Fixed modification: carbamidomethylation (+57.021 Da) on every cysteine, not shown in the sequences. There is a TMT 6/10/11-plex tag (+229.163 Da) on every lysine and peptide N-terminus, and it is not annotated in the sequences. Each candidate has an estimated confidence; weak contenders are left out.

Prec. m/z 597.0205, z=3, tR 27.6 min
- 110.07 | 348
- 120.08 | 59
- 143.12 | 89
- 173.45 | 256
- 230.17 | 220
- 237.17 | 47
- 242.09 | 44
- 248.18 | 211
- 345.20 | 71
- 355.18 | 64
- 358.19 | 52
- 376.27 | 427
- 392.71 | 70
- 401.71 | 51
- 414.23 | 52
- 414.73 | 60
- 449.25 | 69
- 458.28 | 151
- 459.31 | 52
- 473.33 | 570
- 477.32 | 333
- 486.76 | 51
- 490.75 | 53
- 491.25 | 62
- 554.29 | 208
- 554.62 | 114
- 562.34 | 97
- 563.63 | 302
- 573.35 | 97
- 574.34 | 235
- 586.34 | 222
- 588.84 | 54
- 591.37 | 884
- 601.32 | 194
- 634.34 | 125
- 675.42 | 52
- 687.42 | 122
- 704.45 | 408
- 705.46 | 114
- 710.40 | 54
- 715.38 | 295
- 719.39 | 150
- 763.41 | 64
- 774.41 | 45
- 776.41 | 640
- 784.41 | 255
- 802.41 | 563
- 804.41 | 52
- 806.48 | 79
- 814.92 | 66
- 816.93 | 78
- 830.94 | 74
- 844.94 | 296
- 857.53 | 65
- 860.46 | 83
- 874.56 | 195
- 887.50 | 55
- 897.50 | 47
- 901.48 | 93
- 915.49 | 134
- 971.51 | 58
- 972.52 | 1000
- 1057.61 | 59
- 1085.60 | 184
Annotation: {"376.27": "y1+", "477.32": "y2+", "591.37": "y3+", "704.45": "y4+", "874.56": "y6+", "345.20": "b1+", "458.28": "b2+", "586.34": "b3+", "715.38": "b4+", "802.41": "b5+", "915.49": "b6+", "972.52": "b7+", "1085.60": "b8+", "459.31": "y2-H2O+", "573.35": "y3-H2O+", "574.34": "y3-NH3+", "687.42": "y4-NH3+", "857.53": "y6-NH3+", "784.41": "b5-H2O+", "897.50": "b6-H2O+", "887.50": "a6+", "1057.61": "a8+", "230.17": "cleaved tag"}
Possible peptides: {"DIQESIGIINTK": "99%"}
PTMs: only the fixed ones; Molecular formula: C73[13C]8H139N17[15N]2O25; Error: -0.1 ppm; Share of listed intensity explained: 53%; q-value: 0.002; Observed mass: 1788.040 Da; Order not shown by the fragments: none

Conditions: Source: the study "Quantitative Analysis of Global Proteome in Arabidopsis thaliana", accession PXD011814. Taxon: Arabidopsis thaliana. Sample conditions: material: seedling. Proteins were digested with trypsin. Which instrument and fragmentation? Q Exactive and HCD.